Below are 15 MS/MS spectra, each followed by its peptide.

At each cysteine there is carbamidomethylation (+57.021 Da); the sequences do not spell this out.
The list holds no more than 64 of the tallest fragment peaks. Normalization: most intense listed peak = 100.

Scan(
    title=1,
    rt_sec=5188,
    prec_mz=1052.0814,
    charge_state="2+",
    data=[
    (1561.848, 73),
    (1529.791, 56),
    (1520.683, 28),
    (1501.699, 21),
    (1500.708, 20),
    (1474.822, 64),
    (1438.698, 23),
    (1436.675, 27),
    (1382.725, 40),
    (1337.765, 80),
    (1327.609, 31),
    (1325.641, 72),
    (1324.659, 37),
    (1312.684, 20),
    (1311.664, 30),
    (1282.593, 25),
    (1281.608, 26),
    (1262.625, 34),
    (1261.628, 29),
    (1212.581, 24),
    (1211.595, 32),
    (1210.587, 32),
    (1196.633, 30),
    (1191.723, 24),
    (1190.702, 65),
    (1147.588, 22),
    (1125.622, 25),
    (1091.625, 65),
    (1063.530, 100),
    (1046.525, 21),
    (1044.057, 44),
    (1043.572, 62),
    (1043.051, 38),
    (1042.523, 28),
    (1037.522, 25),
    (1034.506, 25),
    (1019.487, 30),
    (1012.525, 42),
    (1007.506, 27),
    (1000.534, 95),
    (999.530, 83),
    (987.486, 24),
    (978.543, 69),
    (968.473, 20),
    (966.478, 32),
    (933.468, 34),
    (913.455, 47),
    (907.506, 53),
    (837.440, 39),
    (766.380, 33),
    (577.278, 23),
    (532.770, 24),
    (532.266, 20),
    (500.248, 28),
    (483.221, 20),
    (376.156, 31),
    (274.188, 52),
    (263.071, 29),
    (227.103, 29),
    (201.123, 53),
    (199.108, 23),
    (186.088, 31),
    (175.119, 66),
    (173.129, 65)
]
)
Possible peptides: {"NKDALSHFVIAGAVTGSLFR": "high, 90%"}
Annotation: y1 175.119; b7 766.380; y9 907.506; b8 913.455; y10 978.543; b9 1012.525; precursor-H2O 2+ 1043.051; precursor-NH3 2+ 1043.572; y11 1091.625; b10 1125.622; y12 1190.702; b11 1196.633; y13 1337.765; y14 1474.822; y15 1561.848

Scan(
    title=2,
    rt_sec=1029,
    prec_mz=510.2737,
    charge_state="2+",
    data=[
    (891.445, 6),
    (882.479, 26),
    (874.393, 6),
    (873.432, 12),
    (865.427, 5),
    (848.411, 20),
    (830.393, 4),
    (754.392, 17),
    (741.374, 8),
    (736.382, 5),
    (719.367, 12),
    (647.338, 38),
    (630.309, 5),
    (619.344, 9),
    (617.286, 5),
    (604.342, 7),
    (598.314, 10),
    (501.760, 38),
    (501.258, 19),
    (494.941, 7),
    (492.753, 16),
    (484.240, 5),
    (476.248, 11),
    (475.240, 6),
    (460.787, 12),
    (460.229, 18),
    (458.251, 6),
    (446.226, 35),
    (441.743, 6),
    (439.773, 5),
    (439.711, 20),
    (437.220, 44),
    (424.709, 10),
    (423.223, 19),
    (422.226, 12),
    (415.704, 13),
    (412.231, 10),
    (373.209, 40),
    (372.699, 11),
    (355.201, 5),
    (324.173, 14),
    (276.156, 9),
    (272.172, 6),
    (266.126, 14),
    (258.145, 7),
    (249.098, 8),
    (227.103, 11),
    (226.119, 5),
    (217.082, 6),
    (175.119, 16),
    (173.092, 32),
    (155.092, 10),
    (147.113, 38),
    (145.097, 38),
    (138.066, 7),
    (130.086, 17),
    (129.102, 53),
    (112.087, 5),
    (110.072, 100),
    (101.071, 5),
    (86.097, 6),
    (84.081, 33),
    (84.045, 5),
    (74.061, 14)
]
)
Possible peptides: {"HQRPQPEK": "very high, 99%"}
Annotation: imm E-H2O 84.045; imm K-NH3 84.081; imm Q 101.071; imm H 110.072; imm R-NH3 112.087; y1-H2O 129.102; y1-NH3 130.086; y1 147.113; int. PQ 226.119; int. PE 227.103; b2-NH3 249.098; y2-H2O 258.145; b2 266.126; y2 276.156; b5 2+ 324.173; y3-H2O 355.201; b6 2+ 372.699; y3 373.209; b3 422.226; b7 2+ 437.220; y7 2+ 441.743; y4-NH3 484.240; precursor-NH3 2+ 501.760; y5 598.314; a5 619.344; b5-NH3 630.309; b5 647.338; b7 873.432; y7 882.479

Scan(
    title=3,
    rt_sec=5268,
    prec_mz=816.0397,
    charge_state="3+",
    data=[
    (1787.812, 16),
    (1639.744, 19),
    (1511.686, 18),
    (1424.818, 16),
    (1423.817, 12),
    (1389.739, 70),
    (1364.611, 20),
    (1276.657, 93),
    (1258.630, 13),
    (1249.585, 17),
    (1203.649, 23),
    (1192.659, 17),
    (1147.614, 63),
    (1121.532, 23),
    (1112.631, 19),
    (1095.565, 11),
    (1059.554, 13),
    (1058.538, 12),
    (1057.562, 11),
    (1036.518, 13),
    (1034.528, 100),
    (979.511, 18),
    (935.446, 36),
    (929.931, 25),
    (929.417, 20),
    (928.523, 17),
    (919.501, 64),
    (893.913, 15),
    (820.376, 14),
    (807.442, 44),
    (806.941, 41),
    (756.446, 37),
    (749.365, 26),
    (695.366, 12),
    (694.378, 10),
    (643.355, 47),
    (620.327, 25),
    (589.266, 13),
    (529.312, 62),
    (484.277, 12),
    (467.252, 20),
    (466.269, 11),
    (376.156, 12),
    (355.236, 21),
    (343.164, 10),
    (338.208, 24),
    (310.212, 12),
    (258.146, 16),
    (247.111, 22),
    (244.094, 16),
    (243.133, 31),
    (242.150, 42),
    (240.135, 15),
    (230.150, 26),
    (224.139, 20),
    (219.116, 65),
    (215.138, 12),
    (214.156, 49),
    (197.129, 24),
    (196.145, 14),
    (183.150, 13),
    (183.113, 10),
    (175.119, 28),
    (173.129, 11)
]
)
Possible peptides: {"M[Oxidation]VENVAFGAFDQWWESKEEK": "very high, 99%"}
Annotation: b2-CH4SO 183.113; a2 219.116; b2 247.111; y2-H2O 258.146; int. VEN 343.164; b3 376.156; b5 589.266; y5 620.327; y6 749.365; y13 2+ 820.376; y14 2+ 893.913; y15 2+ 929.417; b9 935.446; y8 1121.532; y9 1249.585; y10 1364.611; b13 1511.686; y13 1639.744

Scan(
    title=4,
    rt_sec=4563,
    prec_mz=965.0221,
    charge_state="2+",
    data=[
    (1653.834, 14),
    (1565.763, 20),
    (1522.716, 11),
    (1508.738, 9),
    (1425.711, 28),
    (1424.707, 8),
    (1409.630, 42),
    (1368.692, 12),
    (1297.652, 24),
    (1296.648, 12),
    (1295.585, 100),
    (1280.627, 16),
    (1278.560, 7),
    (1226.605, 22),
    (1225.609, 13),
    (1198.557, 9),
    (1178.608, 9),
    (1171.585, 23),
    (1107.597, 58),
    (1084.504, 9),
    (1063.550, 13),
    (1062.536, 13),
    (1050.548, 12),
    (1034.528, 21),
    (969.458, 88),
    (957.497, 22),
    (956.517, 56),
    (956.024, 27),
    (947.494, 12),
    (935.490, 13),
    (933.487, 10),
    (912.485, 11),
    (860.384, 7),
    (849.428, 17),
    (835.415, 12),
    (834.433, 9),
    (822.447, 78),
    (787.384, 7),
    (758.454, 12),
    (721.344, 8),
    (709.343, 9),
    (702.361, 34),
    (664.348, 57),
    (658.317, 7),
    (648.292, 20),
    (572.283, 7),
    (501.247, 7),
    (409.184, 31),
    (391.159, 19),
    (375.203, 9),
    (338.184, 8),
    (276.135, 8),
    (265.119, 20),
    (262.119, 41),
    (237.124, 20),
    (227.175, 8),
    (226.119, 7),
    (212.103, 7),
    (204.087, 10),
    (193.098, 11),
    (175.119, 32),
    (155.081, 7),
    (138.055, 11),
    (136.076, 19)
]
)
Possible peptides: {"LLLFDRHPDGVASVSFR": "high, 90%"}
Annotation: y1 175.119; b2 227.175; y12 2+ 664.348; b6 758.454; y8 822.447; precursor-H2O 2+ 956.024; precursor-NH3 2+ 956.517; y10 1034.528; b9 1107.597; y11 1171.585; y13-H2O 1424.707

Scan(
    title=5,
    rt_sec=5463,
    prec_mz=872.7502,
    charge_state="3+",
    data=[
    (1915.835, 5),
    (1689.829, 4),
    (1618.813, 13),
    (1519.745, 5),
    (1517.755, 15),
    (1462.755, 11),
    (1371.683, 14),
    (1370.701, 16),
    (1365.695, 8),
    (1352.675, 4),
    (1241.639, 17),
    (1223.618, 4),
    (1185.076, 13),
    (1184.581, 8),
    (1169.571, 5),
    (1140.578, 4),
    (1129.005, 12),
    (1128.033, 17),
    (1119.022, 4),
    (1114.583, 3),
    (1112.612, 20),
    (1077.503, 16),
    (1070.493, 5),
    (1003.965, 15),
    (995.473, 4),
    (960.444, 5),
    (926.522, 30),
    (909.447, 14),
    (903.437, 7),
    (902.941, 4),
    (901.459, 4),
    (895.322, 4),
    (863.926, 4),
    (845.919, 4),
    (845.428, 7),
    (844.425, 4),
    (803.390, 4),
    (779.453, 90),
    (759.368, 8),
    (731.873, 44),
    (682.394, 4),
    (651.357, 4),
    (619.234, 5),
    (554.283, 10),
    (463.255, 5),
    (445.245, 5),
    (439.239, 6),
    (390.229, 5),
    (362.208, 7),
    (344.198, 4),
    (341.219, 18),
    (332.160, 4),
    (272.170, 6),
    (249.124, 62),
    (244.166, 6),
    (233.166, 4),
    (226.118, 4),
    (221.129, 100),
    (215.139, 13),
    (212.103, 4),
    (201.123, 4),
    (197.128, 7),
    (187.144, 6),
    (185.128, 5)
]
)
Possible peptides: {"TFITFSDDATFEEWFPQGRPPK": "very high, 99%"}
Annotation: int. IT-CO 187.144; int. IT-H2O 197.128; int. IT 215.139; a2 221.129; int. PQ 226.118; y2 244.166; b2 249.124; y3 341.219; b3-H2O 344.198; b3 362.208; y7 2+ 390.229; int. PQGR 439.239; b4-H2O 445.245; b4 463.255; y6 682.394; y12 2+ 759.368; y7 779.453; y14 2+ 845.428; y15 2+ 902.941; y15 2+ isotope 903.437; y8 926.522; y16 2+ 960.444; y17 2+ 1003.965; y18 2+ 1077.503; y9 1112.612; y19-H2O 2+ 1119.022; y19 2+ 1128.033; y20 2+ 1184.581; y20 2+ isotope 1185.076; y10-H2O 1223.618; y10 1241.639; y11-H2O 1352.675; y11 1370.701; y12 1517.755; y13 1618.813; y14 1689.829

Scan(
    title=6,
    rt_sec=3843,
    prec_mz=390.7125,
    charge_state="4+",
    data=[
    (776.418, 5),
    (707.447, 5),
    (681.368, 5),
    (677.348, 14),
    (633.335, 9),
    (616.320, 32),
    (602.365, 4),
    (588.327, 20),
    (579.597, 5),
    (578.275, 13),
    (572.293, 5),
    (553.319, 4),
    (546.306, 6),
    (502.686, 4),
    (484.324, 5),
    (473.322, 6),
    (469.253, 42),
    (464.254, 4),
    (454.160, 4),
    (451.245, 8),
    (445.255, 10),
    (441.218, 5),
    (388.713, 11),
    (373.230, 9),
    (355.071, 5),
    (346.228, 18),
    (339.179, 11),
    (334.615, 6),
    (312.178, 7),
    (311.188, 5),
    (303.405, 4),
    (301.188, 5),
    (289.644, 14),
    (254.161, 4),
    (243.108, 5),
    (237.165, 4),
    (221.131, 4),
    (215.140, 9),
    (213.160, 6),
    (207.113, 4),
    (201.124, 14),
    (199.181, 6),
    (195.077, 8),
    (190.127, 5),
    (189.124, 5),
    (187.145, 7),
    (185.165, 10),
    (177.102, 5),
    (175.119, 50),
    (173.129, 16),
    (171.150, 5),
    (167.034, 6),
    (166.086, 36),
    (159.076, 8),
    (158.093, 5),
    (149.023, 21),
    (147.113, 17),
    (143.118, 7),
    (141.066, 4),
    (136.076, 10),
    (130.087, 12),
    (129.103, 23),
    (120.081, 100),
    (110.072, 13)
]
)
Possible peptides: {"ANGVTDLLVVHEHR": "very high, 99%"}
Annotation: imm H 110.072; a2 158.093; y1 175.119; b3 243.108; y4 2+ 289.644; y2 312.178; y5 2+ 339.179; y6 2+ 388.713; y3 441.218; y7 2+ 445.255; y4 578.275; b12-NH3 2+ 616.320; y5 677.348; y6 776.418

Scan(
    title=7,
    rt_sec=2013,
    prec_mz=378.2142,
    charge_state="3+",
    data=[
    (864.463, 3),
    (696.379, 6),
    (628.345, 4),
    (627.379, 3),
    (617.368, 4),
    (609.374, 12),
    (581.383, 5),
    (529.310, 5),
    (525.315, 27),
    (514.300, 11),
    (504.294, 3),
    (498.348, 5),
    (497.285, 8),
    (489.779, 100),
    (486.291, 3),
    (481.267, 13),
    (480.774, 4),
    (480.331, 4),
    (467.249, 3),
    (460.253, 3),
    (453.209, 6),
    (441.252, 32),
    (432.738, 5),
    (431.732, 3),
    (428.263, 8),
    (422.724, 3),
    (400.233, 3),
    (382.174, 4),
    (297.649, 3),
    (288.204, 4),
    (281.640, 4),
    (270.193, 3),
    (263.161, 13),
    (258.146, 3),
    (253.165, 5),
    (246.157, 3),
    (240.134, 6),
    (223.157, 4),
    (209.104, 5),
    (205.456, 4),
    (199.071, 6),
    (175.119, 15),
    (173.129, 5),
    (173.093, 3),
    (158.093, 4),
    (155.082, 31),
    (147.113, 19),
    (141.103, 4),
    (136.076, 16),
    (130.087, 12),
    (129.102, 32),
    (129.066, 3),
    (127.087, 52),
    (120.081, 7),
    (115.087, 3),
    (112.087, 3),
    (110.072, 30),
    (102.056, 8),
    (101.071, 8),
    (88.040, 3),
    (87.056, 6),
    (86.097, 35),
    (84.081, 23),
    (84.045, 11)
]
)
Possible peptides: {"GPPPAPRPTSR": "high, 90%"}
Annotation: imm R-NH3 112.087; a2 127.087; b2 155.082; y1-NH3 158.093; y1 175.119; y8-NH3 2+ 432.738; y8 2+ 441.252; y4 460.253; y9-H2O 2+ 480.774; y9-NH3 2+ 481.267; y9 2+ 489.779; y6-NH3 696.379; y8-NH3 864.463

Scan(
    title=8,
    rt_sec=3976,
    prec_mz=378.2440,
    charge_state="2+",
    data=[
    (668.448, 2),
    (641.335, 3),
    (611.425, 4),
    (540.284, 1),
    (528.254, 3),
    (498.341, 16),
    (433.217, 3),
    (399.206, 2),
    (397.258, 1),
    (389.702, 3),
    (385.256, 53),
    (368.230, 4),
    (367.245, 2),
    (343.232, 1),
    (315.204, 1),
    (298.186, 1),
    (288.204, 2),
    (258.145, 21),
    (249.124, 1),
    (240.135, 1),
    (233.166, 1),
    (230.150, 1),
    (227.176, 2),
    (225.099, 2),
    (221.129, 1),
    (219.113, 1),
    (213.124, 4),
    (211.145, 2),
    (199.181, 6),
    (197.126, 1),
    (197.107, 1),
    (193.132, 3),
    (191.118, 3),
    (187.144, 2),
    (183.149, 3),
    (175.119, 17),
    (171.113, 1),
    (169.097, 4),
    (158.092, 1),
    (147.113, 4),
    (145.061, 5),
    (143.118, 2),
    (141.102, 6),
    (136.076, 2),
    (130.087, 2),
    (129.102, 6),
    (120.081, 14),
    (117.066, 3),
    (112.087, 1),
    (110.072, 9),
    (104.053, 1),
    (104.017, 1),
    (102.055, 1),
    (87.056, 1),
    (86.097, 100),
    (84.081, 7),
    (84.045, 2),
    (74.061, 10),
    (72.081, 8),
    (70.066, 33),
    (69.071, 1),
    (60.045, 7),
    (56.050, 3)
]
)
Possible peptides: {"SGLIPIR": "very high, 99%"}
Annotation: a1 60.045; imm P 70.066; imm L/I 86.097; imm R-NH3 112.087; a2 117.066; int. GL-CO 143.118; b2 145.061; y1-NH3 158.092; int. GL 171.113; y1 175.119; int. IP-CO 183.149; int. LI-CO 199.181; int. IP 211.145; int. LI 227.176; a3 230.150; b3-H2O 240.135; b3 258.145; y2 288.204; y3-H2O 367.245; y3-NH3 368.230; y3 385.256; y4 498.341; y5 611.425; y6 668.448

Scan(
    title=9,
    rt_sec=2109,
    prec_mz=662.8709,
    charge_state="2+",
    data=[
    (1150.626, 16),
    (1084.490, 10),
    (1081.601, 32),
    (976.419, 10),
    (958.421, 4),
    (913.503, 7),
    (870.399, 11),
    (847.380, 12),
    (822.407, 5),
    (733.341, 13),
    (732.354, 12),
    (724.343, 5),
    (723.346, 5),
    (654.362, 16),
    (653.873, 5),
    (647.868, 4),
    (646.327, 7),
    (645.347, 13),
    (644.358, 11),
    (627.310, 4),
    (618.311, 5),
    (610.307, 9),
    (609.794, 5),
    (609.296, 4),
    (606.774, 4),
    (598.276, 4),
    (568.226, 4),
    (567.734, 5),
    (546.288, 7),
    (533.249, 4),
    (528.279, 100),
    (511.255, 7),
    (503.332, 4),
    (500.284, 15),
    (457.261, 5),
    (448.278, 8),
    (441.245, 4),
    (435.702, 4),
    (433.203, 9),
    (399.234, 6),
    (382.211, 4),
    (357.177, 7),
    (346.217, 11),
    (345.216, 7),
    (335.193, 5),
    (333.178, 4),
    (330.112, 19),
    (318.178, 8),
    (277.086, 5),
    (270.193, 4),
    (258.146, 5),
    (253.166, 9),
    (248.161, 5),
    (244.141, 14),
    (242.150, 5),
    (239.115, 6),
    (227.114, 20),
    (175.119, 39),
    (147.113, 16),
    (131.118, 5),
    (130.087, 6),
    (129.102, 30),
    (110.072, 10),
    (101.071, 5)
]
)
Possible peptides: {"SRPAPSPESIKR": "high, 90%"}
Annotation: y1 175.119; b2-NH3 227.114; b2 244.141; y8 2+ 457.261; y4 503.332; precursor-H2O 2+ 653.873; precursor-NH3 2+ 654.362; b8 822.407; y8 913.503; y10 1081.601; b11 1150.626

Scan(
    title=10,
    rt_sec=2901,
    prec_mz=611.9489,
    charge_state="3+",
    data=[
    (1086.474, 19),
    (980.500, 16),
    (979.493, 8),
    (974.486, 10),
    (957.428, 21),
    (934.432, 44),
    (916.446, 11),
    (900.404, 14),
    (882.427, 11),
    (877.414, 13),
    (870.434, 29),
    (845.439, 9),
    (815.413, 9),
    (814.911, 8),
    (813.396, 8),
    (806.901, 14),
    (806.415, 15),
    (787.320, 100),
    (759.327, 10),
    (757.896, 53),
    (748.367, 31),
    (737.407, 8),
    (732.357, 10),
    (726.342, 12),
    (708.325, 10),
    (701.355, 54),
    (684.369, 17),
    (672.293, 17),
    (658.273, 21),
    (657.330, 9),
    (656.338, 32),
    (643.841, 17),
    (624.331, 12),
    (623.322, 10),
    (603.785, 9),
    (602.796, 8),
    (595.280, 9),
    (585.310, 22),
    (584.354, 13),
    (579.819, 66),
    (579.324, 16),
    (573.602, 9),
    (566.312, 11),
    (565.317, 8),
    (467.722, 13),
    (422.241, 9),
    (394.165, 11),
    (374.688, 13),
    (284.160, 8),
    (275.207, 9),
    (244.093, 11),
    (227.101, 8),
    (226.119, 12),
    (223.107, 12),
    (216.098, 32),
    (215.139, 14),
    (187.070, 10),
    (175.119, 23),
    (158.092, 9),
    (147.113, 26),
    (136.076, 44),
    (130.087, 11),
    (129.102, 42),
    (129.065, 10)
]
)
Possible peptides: {"DQREEELGEYYM[Oxidation]KK": "very high, 99%"}
Annotation: y1-H2O 129.102; y1-NH3 130.087; imm Y 136.076; y1 147.113; a2 216.098; b2 244.093; y2 275.207; y5 2+ 374.688; b6 2+ 394.165; y3 422.241; y7 2+ 467.722; y13 3+ 573.602; y4 585.310; b5 658.273; y5-CH4SO 684.369; y5 748.367; a6 759.327; b6 787.320; y7-CH4SO 870.434; y6 877.414; b7 900.404; y7 934.432; b8 957.428; b9 1086.474

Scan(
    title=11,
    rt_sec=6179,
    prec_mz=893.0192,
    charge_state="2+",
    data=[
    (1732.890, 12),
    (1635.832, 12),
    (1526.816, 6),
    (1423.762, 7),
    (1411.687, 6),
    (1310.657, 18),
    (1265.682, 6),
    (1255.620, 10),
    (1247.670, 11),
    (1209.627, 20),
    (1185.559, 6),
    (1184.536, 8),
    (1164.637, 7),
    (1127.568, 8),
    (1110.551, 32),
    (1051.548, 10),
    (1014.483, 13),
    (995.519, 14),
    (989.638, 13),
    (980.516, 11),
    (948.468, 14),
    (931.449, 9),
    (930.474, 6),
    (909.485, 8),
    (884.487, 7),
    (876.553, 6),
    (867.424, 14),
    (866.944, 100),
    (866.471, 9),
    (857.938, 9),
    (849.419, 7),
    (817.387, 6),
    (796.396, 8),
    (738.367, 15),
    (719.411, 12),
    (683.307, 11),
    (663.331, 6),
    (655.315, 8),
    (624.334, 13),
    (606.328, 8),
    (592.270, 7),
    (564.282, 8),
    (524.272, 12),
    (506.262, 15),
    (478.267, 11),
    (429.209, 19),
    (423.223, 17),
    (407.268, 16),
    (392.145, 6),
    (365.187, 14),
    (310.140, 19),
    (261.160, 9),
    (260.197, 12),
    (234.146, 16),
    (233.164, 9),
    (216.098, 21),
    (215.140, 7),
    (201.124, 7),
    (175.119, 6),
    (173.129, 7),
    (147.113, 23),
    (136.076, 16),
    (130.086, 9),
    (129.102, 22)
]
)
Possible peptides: {"SSSGLNHILAALTIFLK": "very high, 99%"}
Annotation: y1-H2O 129.102; y1-NH3 130.086; y1 147.113; y2 260.197; y3 407.268; b13-H2O 2+ 624.334; a7 655.315; b7 683.307; b8 796.396; y8 876.553; b9 909.485; b10 980.516; y9 989.638; b11 1051.548; b12 1164.637; b13-H2O 1247.670; b13 1265.682

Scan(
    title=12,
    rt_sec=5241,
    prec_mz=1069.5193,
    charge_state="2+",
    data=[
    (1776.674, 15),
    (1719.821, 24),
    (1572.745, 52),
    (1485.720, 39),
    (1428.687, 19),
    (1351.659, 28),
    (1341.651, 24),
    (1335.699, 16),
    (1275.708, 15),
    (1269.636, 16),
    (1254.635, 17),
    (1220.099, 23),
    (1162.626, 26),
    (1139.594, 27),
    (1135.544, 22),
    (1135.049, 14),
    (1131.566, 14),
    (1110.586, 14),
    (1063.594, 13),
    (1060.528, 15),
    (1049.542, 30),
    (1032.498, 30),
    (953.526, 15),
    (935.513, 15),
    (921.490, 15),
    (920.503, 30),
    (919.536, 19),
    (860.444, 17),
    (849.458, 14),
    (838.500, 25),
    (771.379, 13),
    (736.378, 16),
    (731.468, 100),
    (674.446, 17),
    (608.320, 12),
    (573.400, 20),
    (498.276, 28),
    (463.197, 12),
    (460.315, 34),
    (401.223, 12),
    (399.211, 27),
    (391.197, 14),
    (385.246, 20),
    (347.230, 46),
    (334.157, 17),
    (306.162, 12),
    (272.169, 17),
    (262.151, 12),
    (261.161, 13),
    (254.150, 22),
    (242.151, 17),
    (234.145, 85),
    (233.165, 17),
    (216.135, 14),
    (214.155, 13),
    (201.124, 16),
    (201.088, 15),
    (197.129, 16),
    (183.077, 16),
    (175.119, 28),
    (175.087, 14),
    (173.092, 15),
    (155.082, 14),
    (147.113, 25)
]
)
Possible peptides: {"LFSAFSGSSDWDNLIVHSR": "very high, 99%"}
Annotation: y1 175.119; a2 233.165; b2 261.161; y2 262.151; y3 399.211; b4-H2O 401.223; y4 498.276; y7 838.500; y8-H2O 935.513; y8 953.526; precursor-H2O 2+ 1060.528; y9 1139.594; y10 1254.635; y11 1341.651; y12 1428.687; y13 1485.720; y14 1572.745; y15 1719.821

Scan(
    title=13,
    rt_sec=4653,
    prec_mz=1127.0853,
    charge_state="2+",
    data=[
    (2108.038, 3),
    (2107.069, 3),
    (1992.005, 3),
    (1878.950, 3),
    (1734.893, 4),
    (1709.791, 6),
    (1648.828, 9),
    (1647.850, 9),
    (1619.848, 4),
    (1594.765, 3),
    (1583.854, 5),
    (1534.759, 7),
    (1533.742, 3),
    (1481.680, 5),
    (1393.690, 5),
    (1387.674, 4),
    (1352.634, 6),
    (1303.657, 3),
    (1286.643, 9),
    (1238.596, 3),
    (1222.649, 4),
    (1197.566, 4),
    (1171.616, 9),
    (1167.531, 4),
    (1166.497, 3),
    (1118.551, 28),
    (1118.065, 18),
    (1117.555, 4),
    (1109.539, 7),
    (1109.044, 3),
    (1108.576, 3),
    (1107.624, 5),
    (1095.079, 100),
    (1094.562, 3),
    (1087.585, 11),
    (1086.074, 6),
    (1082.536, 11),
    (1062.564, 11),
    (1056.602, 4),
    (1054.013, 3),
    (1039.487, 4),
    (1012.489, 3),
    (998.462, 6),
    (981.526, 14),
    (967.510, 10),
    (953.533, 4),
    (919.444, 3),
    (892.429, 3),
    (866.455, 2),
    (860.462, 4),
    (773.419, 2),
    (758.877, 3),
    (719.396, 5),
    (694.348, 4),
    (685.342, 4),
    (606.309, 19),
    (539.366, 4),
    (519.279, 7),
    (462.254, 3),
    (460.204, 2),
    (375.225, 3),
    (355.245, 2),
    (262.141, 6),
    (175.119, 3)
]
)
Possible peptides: {"RVVALSM[Oxidation]SPVDDTFISGSLDK": "very high, 99%"}
Annotation: y2 262.141; b3 355.245; y3 375.225; y4 462.254; y5 519.279; b5 539.366; y6 606.309; b13-H2O 2+ 685.342; b13 2+ 694.348; y7 719.396; b14-H2O 2+ 758.877; b8 860.462; y8 866.455; y9 967.510; b20 2+ 1054.013; b10 1056.602; y10 1082.536; precursor-CH4SO 2+ 1095.079; b11-CH4SO 1107.624; precursor-H2O 2+ 1118.065; precursor-NH3 2+ 1118.551; b11 1171.616; y11 1197.566; b12-CH4SO 1222.649; b12 1286.643; b13 1387.674; y13 1393.690; b14 1534.759; b15-CH4SO 1583.854; a15 1619.848; b15 1647.850; b16 1734.893; b18 1878.950; b19 1992.005; b20 2107.069

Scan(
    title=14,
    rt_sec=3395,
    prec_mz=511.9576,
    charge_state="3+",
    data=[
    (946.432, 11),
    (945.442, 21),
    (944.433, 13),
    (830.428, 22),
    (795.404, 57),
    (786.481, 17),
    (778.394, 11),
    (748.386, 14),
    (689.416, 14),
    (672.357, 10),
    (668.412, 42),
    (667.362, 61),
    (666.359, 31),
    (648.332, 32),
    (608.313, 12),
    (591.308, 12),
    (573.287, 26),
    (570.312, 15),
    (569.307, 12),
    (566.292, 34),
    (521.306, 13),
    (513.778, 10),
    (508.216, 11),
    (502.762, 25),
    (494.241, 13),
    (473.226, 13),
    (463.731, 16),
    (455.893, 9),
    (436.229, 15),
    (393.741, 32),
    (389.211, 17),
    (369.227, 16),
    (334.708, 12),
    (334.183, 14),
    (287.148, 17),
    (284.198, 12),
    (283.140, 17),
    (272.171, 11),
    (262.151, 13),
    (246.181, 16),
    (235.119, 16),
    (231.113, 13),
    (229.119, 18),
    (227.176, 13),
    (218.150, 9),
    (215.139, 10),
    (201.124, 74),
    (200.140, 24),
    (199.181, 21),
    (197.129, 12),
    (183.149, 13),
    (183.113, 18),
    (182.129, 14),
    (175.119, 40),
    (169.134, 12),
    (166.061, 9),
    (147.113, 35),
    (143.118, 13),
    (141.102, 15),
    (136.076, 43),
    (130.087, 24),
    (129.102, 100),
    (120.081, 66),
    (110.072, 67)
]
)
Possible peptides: {"KYVELDPSKVEVK": "high, 90%"}
Annotation: y1-H2O 129.102; y1-NH3 130.087; imm Y 136.076; y1 147.113; y2 246.181; y7 2+ 393.741; y6 689.416; b6 748.386; y7 786.481

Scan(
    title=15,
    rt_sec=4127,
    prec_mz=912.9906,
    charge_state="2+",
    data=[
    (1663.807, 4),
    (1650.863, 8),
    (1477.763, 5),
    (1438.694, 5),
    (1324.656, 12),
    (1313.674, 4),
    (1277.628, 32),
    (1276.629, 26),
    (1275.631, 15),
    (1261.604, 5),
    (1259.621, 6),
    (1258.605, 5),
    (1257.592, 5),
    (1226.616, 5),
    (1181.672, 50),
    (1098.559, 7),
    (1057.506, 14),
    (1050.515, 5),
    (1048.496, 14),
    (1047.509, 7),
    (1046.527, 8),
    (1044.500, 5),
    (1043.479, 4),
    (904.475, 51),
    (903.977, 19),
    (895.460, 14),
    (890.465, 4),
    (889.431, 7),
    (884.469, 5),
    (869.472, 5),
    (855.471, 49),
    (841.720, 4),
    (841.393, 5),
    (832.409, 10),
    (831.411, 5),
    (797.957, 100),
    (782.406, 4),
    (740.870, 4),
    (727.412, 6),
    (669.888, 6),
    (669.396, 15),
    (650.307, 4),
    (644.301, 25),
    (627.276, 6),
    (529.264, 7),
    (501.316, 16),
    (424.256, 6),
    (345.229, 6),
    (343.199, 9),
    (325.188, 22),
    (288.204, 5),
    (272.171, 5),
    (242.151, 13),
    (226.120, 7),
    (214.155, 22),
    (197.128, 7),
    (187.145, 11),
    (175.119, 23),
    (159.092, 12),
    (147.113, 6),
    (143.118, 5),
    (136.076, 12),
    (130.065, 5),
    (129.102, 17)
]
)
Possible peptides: {"DDKERPPFIPEGVVAR": "very high, 99%"}
Annotation: y1 175.119; y3 345.229; y5 501.316; b5-NH3 627.276; b5 644.301; y12 2+ 669.396; y7 727.412; b13 2+ 740.870; y14 2+ 797.957; y15 2+ 855.471; precursor-H2O 2+ 903.977; precursor-NH3 2+ 904.475; b9 1098.559; y11 1181.672; b11 1324.656; b15 1650.863

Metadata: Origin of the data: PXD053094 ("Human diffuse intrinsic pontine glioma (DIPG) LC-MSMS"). The sample was obtained from Homo sapiens. The sample: material: anti-Flag immunoprecipitate from whole-cell lysate; extract: Flag affinity pull-down, SDS-PAGE gel bands. For digestion, trypsin was used. Acquisition details: instrument Q Exactive HF, fragmentation HCD.